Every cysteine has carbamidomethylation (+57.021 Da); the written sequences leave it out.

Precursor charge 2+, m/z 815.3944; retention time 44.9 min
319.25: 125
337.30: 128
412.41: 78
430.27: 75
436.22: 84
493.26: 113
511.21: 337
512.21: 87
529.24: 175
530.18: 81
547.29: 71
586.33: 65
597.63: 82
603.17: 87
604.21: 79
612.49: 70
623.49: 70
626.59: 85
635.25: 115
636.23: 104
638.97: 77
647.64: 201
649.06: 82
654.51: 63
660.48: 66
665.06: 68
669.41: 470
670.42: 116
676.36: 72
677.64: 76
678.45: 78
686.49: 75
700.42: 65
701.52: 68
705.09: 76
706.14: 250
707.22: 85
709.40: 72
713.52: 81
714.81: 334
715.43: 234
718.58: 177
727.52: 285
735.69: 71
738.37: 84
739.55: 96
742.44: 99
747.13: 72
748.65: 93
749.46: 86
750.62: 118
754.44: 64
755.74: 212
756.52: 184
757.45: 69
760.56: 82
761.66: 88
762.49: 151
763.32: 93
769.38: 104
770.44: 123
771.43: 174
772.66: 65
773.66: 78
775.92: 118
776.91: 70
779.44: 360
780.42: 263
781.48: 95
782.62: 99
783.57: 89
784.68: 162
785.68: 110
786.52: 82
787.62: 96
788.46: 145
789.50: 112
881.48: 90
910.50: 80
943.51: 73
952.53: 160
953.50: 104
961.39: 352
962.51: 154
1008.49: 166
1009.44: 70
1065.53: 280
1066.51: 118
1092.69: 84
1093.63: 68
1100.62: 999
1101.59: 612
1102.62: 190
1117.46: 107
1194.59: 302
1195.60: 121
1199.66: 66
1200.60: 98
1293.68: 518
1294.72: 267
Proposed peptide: SNPLTRPDALEVCGT
Match confidence: firm
Close rivals: none
Mods: only the fixed ones; Calculated monoisotopic mass: 1628.7828 Da; Matched intensity: 27%; Cleavages seen: 8 of 14; From protein: Poly(3-hydroxyalkanoate) polymerase 1 (phaA, Q88D25); Location: 418-432; Protein's organism: Pseudomonas putida; Termini: one end was not made by the enzyme
Explained peaks: 436.22 is y4+, 547.29 is y5-H2O+, 669.41 is b6+, 670.42 is b6+ M+1, 678.45 is y6+, 714.81 is y13++, 881.48 is b8+, 943.51 is y9-H2O+, 952.53 is b9+, 953.50 is b9+ M+1, 961.39 is y9+, 962.51 is y9+ M+1, 1065.53 is b10+, 1066.51 is b10+ M+1, 1117.46 is y10+, 1194.59 is b11+, 1195.60 is b11+ M+1, 1200.60 is y11-H2O+, 1293.68 is b12+, 1294.72 is b12+ M+1

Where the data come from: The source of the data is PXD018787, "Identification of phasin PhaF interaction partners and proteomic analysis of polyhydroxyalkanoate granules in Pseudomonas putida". The sample comes from Pseudomonas putida KT2440. Sample conditions: strain: KT2440; material: PHA granules; medium: M63 nitrogen-limited minimal medium with 15 mM sodium octanoate; time: 24 hours; extract: sucrose gradient granule isolation. Enzymatic digestion was performed using trypsin. MS2 spectra: CID, acquired on LTQ Orbitrap Velos. Fragments were measured at unit resolution, so match them within 0.5 m/z.